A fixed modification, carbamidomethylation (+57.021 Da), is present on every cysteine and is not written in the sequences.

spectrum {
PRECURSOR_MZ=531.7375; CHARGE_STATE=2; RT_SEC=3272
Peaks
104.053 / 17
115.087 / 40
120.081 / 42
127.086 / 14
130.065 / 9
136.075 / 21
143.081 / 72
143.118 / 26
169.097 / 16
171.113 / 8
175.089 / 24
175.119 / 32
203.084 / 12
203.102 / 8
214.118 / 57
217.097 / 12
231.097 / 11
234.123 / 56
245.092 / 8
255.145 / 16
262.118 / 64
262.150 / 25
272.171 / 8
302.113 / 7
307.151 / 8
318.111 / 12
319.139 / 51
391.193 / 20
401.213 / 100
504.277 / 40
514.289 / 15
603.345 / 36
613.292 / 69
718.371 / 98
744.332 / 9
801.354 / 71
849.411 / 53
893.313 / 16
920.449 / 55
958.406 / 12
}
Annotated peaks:
| m/z | ion |
|---|---|
| 175.119 | y1 |
| 401.213 | y3 |
| 613.292 | y5 |
| 307.151 | y5²⁺ |
| 744.332 | y6 |
| 801.354 | y7 |
| 262.118 | b2 |
| 319.139 | b3 |
| 245.092 | b2-NH3 |
| 302.113 | b3-NH3 |
| 234.123 | a2 |
| 104.053 | imm. M |
| 120.081 | imm. F |
Candidate sequences:
1) NFGMPDPER, 0.99
PTMs: none
Elemental formula: C45H67N13O15S
Calculated mass: 1061.4600 Da
Error: +0.4 ppm
Matched intensity: 42%
Bonds covered: 5 of 8
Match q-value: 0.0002
Organism: Marchantia polymorpha
Neutral mass: 1061.460 Da

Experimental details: The sample under study is from Marchantia polymorpha. Recorded for this sample: run type: fraction series; material: thallus with rhizoids; pooled conditions: Tak-1, Tak-2, Mpfer-1, Mpmri-1; extract: strong cation exchange fractionation; fraction: SCX fraction 6. Proteolysis: trypsin. Instrument: Q Exactive Plus; fragmentation: HCD.